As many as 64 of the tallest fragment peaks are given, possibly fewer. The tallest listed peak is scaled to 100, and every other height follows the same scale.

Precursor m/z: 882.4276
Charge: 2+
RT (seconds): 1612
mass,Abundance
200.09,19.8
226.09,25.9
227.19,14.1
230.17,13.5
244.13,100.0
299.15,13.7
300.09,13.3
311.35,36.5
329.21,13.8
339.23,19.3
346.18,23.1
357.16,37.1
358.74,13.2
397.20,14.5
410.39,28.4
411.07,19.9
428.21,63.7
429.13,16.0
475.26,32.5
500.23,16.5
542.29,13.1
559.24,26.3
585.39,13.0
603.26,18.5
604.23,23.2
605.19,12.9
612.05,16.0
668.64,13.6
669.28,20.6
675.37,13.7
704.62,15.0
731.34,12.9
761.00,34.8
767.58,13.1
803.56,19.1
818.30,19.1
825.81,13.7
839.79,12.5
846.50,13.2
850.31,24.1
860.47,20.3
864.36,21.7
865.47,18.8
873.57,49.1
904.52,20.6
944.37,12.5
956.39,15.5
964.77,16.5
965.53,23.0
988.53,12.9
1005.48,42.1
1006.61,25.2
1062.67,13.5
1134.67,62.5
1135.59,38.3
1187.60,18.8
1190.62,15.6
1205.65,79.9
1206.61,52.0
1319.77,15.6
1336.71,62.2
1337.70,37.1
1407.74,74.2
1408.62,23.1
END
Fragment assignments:
| m/z | ion |
|---|---|
| 244.13 | b2 |
| 1205.65 | y11 |
| 1407.74 | y13 |
| 428.21 | b4 |
| 1134.67 | y10 |
| 1336.71 | y12 |
| 1206.61 | y11 isotope |
| 873.57 | parent-H2O++ |
| 1005.48 | y9 |
| 1135.59 | y10 isotope |
| 357.16 | b3 |
| 1337.70 | y12 isotope |
| 761.00 | y14++ |
| 475.26 | y4 |
| 559.24 | b5 |
| 226.09 | b2-H2O |
| 1006.61 | y9 isotope |
| 604.23 | y5 |
| 346.18 | y3 |
| 1408.62 | y13 isotope |
| 904.52 | y8 |
| 860.47 | b8 |
| 339.23 | b3-H2O |
| 803.56 | y7 |
| 1187.60 | y11-H2O |
| 603.26 | y11++ |
| 429.13 | b4 isotope |
| 704.62 | y13++ |
| 329.21 | a3 or y3-NH3 |
| 675.37 | y6 |
| 542.29 | b5-NH3 |
| 988.53 | y9-NH3 |
| 731.34 | a7 |
| 944.37 | b9-NH3 |
Top hit: ENIAMAETTKAEEAQK [high, 99%]
Modified residues: none
Calculated monoisotopic mass: 1762.8407 Da
Error: -0.0 ppm
Explained intensity: 69%
Precursor neutral mass: 1762.841 Da
Order taken from the database: E1-N2, A14-K16

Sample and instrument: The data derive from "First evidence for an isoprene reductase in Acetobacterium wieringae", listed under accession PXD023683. Cleaved with trypsin. Instrument and fragmentation method: Orbitrap Fusion Lumos, HCD. Low-resolution MS/MS; allow 0.5 m/z on fragment masses.